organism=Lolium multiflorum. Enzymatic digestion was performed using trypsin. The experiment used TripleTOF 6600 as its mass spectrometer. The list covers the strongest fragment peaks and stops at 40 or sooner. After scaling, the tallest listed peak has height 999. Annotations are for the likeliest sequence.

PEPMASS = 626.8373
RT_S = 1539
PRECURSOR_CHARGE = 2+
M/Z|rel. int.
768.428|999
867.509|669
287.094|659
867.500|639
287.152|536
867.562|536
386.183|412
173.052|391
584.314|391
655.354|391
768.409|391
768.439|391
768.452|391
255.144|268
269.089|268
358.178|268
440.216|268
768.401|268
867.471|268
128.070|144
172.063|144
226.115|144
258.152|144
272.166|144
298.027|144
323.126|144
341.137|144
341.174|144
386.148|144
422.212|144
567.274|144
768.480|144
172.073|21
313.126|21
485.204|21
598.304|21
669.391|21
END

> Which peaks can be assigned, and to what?
272.166 is y2; 584.314 is y5; 655.354 is y6; 768.439 is y7; 867.509 is y8; 173.052 is b2; 287.094 is b3; 598.304 is b6; 867.471 is b9; 255.144 is y2-17; 567.274 is y5-17; 269.089 is b3-18

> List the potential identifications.
1) DGNVVLAPTNPR	0.99

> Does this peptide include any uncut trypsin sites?
Count: 0.

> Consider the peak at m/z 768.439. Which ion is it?
At m/z 768.439: y7, corresponding to the last 7 residues (LAPTNPR), charge 1+.